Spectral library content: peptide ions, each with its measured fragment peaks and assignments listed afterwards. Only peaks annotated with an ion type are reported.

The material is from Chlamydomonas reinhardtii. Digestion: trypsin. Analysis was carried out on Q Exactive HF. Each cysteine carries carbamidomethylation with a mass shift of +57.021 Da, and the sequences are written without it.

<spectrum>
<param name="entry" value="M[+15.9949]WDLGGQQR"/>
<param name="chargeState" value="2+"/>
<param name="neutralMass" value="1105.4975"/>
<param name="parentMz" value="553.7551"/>
<Mz>270.124 286.150 306.125 334.120 385.149 449.145 488.257 545.279 641.335 658.362 773.391 959.464</Mz>
<rel>41 24 140 73 50 107 128 660 31 710 1000 255</rel>
<assignment>"b2-CH4SO" "y2-NH3" "a2" "b2" "b3-CH4SO" "b3" "y4" "y5" "y6-NH3" "y6" "y7" "y8"</assignment>
</spectrum>
Est. probability: 99%

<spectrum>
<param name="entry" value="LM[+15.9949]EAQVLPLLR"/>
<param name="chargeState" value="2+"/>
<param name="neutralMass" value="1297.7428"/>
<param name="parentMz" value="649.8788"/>
<Mz>175.119 197.129 261.127 348.123 390.169 481.315 498.341 611.426 710.490 838.551 909.591 1038.624</Mz>
<rel>47 47 93 35 61 87 257 201 223 624 302 1000</rel>
<assignment>"y1" "b2-CH4SO" "b2" "internal M[+15.9949]EA" "b3" "y4-NH3" "y4" "y5" "y6" "y7" "y8" "y9"</assignment>
</spectrum>
Est. probability: 99%

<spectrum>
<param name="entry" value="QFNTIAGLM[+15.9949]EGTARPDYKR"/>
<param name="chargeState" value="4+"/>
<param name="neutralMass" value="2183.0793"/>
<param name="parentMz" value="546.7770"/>
<Mz>120.081 136.076 175.119 242.149 373.148 390.174 466.278 473.215 491.222 503.773 532.286 586.293 587.802 596.806 638.326 670.325 678.353 714.355 723.381 746.361 755.373</Mz>
<rel>54 52 140 22 42 30 282 198 155 145 683 79 189 1000 958 425 193 277 549 72 208</rel>
<assignment>"imm(F)" "imm(Y)" "y1" "internal IAG" "b3-NH3" "b3" "y3" "b4-H2O" "b4" "y8 2+" "y9 2+" "b5-H2O" "y10-H2O 2+" "y10 2+" "y11-CH4SO 2+" "y11 2+" "y5" "b7-H2O" "y13-CH4SO 2+" "y13-H2O 2+" "y13 2+"</assignment>
</spectrum>
Est. probability: 99%

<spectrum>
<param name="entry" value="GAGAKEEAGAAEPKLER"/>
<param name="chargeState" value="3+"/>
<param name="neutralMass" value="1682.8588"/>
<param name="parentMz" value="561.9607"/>
<Mz>102.055 129.066 175.119 186.088 226.155 321.701 377.217 417.247 514.260 521.290 545.343 585.817 625.371 642.395 650.329 714.343 753.421 970.526</Mz>
<rel>10 12 35 22 19 145 44 118 50 12 172 25 15 1000 39 70 33 142</rel>
<assignment>"imm(E)" "b2" "y1" "b3" "internal PK" "y5 2+" "y6-H2O 2+" "y3" "b6" "y10 2+" "y4" "y11 2+" "y5-NH3" "y5" "y12 2+" "b8" "y6-H2O" "y9"</assignment>
</spectrum>
Est. probability: 99%

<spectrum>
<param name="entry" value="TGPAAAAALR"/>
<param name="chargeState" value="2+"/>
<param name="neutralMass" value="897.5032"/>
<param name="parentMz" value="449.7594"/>
<Mz>127.087 141.066 141.103 155.081 158.093 159.078 169.098 175.119 226.119 240.134 256.129 271.176 309.156 359.241 370.727 398.203 430.280 501.316 572.352 643.390 740.440</Mz>
<rel>13 12 47 27 20 23 65 135 50 28 47 19 11 44 97 17 123 501 981 1000 191</rel>
<assignment>"internal GP-CO" "b2-H2O" "internal PA-CO" "internal GP" "y1-NH3" "b2" "internal PA" "y1" "internal GPA" "internal PAA" "b3" "y2-NH3" "b4-H2O" "y3" "y8 2+" "b5" "y4" "y5" "y6" "y7" "y8"</assignment>
</spectrum>
Est. probability: 99%